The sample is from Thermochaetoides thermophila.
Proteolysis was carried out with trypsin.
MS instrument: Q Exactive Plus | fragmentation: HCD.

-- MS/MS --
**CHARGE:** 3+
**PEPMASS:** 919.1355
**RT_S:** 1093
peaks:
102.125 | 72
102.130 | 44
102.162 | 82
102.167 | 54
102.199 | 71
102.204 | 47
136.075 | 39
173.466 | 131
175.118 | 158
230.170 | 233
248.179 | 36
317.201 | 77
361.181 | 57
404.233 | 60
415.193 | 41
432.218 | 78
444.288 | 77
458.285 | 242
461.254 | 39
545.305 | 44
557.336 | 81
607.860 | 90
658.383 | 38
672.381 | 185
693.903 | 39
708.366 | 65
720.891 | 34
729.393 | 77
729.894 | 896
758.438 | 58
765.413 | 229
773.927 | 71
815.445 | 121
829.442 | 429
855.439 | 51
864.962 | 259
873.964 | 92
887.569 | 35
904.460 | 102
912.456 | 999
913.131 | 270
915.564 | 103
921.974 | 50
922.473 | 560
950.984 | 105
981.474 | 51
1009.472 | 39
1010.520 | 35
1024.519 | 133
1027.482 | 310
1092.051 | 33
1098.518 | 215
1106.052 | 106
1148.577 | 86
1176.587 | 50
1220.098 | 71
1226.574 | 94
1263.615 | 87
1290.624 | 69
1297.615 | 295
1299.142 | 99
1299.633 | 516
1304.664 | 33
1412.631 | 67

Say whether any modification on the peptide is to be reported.
Yes, the peptide has a TMT 6/10/11-plex tag on the N-terminus, a TMT 6/10/11-plex tag on K5 and deamidation on N14.

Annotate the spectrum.
136.075 is Imm-Y, 175.118 is y1, 230.170 is intact tag, 317.201 is b1, 361.181 is y3, 404.233 is b2, 415.193 is y4-NH3, 432.218 is y4, 458.285 is b5²⁺, 461.254 is b3, 545.305 is y5, 557.336 is b7²⁺, 607.860 is b8²⁺, 672.381 is b9²⁺, 708.366 is y6, 720.891 is b10-H2O²⁺, 729.894 is b10²⁺, 765.413 is b11²⁺, 829.442 is b12²⁺, 855.439 is y7, 864.962 is b13²⁺, 887.569 is a5, 912.456 is y8, 913.131 is precursor-H2O³⁺, 915.564 is b5, 922.473 is b14²⁺, 950.984 is b15²⁺, 1009.472 is y9-H2O, 1024.519 is b16²⁺, 1027.482 is y9, 1098.518 is y10, 1106.052 is b17²⁺, 1176.587 is y20²⁺, 1220.098 is y21²⁺, 1226.574 is y11, 1297.615 is y12, 1412.631 is y13

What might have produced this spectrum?
(+229.16)-SSGPK(+229.16)PTTEDAQAN(+0.98)GFYIAGER, 0.99

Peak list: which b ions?
b1, b2, b3, b5, b7, b8, b9, b10, b11, b12, b13, b14, b15, b16 and b17.

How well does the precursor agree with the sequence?
The deviation from the calculated m/z of 919.1362 is -0.7 ppm.

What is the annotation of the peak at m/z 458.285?
You are looking at b5²⁺ at m/z 458.285, which corresponds to the first 5 residues (SSGPK), charge 2+.

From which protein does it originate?
Profilin (CTHT_0032700, G0S593, Chaetomium thermophilum), residues 57 to 78.